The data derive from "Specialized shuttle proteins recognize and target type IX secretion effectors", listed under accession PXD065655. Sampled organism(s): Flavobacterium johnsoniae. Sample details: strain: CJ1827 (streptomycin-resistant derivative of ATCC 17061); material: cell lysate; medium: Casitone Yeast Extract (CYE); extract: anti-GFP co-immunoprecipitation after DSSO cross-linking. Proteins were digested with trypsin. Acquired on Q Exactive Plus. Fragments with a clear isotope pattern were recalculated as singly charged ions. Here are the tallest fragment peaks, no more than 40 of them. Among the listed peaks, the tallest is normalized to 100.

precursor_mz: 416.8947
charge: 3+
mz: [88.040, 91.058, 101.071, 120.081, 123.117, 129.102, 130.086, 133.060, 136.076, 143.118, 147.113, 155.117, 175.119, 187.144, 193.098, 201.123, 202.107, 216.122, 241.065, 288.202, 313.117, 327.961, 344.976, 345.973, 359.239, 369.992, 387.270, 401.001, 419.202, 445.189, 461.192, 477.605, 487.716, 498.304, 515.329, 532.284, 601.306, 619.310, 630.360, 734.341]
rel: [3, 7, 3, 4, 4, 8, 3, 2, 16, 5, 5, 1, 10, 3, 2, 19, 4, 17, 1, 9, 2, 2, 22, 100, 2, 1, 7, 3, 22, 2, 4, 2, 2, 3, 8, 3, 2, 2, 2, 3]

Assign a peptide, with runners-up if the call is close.
RFDISDQVIR
Match confidence: 99%

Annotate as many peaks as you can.
ion	m/z
y1	175.119
y2	288.202
y3	387.270
y4	515.329
y5	630.360
b3	419.202
b4	532.284
b5	619.310
b6	734.341
y4-NH3	498.304
b5-H2O	601.306
imm(D)	88.040
imm(Q)	101.071
imm(F)	120.081

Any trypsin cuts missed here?
The sequence shows 1: after R1.